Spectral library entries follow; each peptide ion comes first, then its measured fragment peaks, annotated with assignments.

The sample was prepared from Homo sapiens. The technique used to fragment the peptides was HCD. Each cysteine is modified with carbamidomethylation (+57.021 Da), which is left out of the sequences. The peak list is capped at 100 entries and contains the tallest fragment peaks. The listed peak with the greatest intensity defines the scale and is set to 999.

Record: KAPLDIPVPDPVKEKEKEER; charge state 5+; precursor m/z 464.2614
108.409 19
120.080 75
123.345 17
129.102 100
130.973 27
132.102 25
133.019 20
150.571 21
155.420 21
161.123 19
166.086 29
169.133 503
170.801 16
172.452 20
185.091 40 internal-PD-CO
187.143 338
197.128 259 b4-NH3++
200.644 18
213.086 80 internal-PD
215.138 75
225.517 19
304.161 26 y2+
309.855 21
326.105 20
326.169 223 internal-PLD
340.684 18
397.207 68 internal-APLD
402.706 21
403.943 19
409.217 36
409.712 21
410.275 40 b4+
413.710 24
419.303 19
420.728 164
420.979 90
424.568 248 y10+++
432.695 17
439.250 49
442.703 26
481.836 47
495.262 411 y12+++
507.291 28 b5-H2O+
525.301 649 b5+
538.286 56 y8++
546.987 25
547.970 22
560.637 52 y14+++
560.964 62
587.817 39 y9++
636.348 586 y10++
638.387 95 b6+
638.843 25
693.863 104 y11++
708.502 19
712.337 319
733.358 23
742.388 999 y12++
743.986 21
761.394 31
762.379 27
811.349 24
825.412 23
917.971 18
947.486 45 y7+
1038.119 21
1075.593 39
1085.526 19
1218.825 43
1271.659 28
1563.711 22
1928.162 19
Confidence: confident, 99%

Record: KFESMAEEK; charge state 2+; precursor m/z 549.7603
120.081 77 immonium F
129.103 999 y1-H2O+
130.087 154 y1-NH3+
147.113 170 y1+
195.113 35
201.087 83 internal-AE
203.085 19 internal-MA
213.123 40
219.080 21 internal-SM
222.124 37
231.149 147
240.134 135
241.082 23 internal-EE-H2O
241.118 17
248.176 17 a2+
249.123 35 internal-FE-CO
258.144 348 y2-H2O+
259.092 39 internal-EE
276.153 237 y2+
277.119 68 internal-FE
290.117 37 internal-SMA
312.103 20
330.113 66 internal-ESM-H2O
332.128 37 internal-MAE
346.141 32 internal-FES-H2O
348.122 27 internal-ESM
359.209 27
364.150 74 internal-FES
369.179 19
370.176 23
373.155 15
374.136 17
387.190 216 y3-H2O+
401.147 87
405.203 94 y3+
419.157 55 internal-ESMA
458.224 22 y4-H2O+
461.172 18 internal-MAEE
472.211 20
474.235 22 b4-H2O+
476.236 158 y4+
477.184 18
516.246 15
530.190 57
532.242 18
541.248 99 p-NH3++
566.225 15
605.280 25 b5-H2O+
607.277 98 y5+
623.284 34 b5+
659.244 28
676.306 36 b6-H2O+
677.255 42
694.310 375 b6+
787.330 22
795.371 14 a7+
805.344 177 b7-H2O+
823.354 483 b7+
934.398 22 b8-H2O+
935.390 24 b8-NH3+
952.409 75 b8+
970.419 574 y8+
980.416 26
981.403 15
Confidence: confident, 99%

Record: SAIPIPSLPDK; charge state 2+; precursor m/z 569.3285
129.102 40 y1-H2O+
130.086 22 y1-NH3+
131.081 98 a2+
136.075 28
147.112 45 y1+
159.076 152 b2+
167.081 38 internal-PS-H2O
183.149 552 internal-IP-CO
185.091 29 internal-PS
199.144 11
211.144 200 internal-IP
213.086 32 internal-PD
226.154 22
227.138 93
231.097 27
237.123 85
244.165 13 a3+
254.149 14 b3-H2O+
256.129 11
259.092 15
262.139 28 y2+
272.159 57 b3+
280.165 104 internal-IPS-H2O
298.175 56 internal-IPS
326.169 18 internal-LPD
328.683 107 y6++
341.181 66 y3-H2O+
341.218 12 a4+
359.191 410 y3+
369.213 25 b4+
372.259 23
377.217 17
395.230 37 internal-PIPS
433.751 18 y8++
454.258 10
462.308 13
472.276 55 y4+
480.318 31
490.301 62
508.312 54 internal-PIPSL
510.254 68 internal-PSLPD
528.267 23
541.297 19 y5-H2O+
559.307 41 y5+
638.349 57 y6-H2O+
656.360 999 y6+
700.396 34
769.443 39 y7+
799.466 22
866.496 282 y8+
999.584 13
Confidence: confident, 99%

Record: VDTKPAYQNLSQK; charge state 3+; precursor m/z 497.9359
110.072 20
110.094 35
111.045 125
122.082 31
124.077 26
129.056 118
129.103 999 y1-H2O+
130.087 85 y1-NH3+
136.077 202 immonium Y
141.067 69
141.103 64 internal-PA-CO
143.119 39
147.114 134 y1+
155.120 19
159.077 21
169.098 364 internal-PA
173.130 23
175.120 25
181.062 30
185.130 27
186.125 22
187.109 276 a2+
195.113 23
199.073 26 internal-DT-H2O
200.141 102 internal-NL-CO
212.141 80 internal-TK-H2O
213.994 69
215.104 204 b2+
216.100 85 internal-SQ
217.083 23 internal-DT
218.152 31
226.084 19
226.156 22 internal-KP
228.136 71 internal-NL
230.151 167 internal-TK
240.135 37
244.167 64
255.021 99
257.162 28 y2-H2O+
258.146 130 y2-NH3+
275.173 63 y2+
281.163 29
283.142 36
284.011 38
292.130 23 internal-YQ
309.159 31
327.170 140
332.162 82 internal-PAY
332.972 19
339.169 23
349.192 21
350.192 22 y6-H2O++
350.980 23
362.206 297 y3+
365.201 21
384.113 23
409.950 20
434.219 19
440.377 42
454.972 20
455.975 21
460.222 76 internal-PAYQ
461.809 20
475.292 94 y4+
479.829 25
516.266 34 y9-NH3++
524.779 166 y9++
533.305 21
572.303 36 y5-NH3+
574.266 61 internal-PAYQN
580.312 24 y10-NH3++
588.821 59 y10++
589.334 346 y5+
631.337 25
639.353 37 y11++
640.329 36
648.337 33
658.327 22
676.360 38
681.858 36
687.351 65 internal-PAYQNL
688.358 95 y12-NH3++
696.861 37 y12++
697.364 41 y12++ M+1
700.364 127 y6-NH3+
717.395 32 y6+
746.388 24
751.364 73
775.400 83 b7+
786.395 31
880.454 106 y7+
902.426 24
903.471 31 b8+
951.498 84 y8+
1030.532 25 y9-H2O+
1031.527 221 y9-NH3+
1048.551 757 y9+
1050.569 155
1274.669 21
1315.889 29
Confidence: confident, 99%

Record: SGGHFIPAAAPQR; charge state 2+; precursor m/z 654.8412
110.071 62 immonium H
152.081 17
167.092 27 internal-GH-CO
175.118 27 y1+
180.076 25
195.086 19 internal-GH
212.117 20
226.117 33 internal-PQ
237.097 13
240.134 10 internal-PAA
252.107 13 internal-GGH
257.138 20 internal-HF-CO
285.133 42 internal-HF
311.144 100 a4+
321.129 23 b4-H2O+
339.139 155 b4+
340.196 24
342.155 34 internal-GHF
366.175 11
380.208 31
383.202 84 y3-NH3+
398.218 14 internal-HFI
400.228 52 y3+
407.202 14
413.193 12
440.202 33
441.187 19
452.223 13
458.212 178 a5+
468.197 52 b5-H2O+
471.265 28 y4+
486.207 360 b5+
542.303 21 y5+
553.287 17
554.280 20
565.300 13
571.296 98 a6+
581.281 46 b6-H2O+
599.291 180 b6+
613.339 26 y6+
650.364 12
692.381 12
693.365 38 y7-NH3+
710.391 999 y7+
823.475 192 y8+
970.542 159 y9+
Confidence: confident, 99%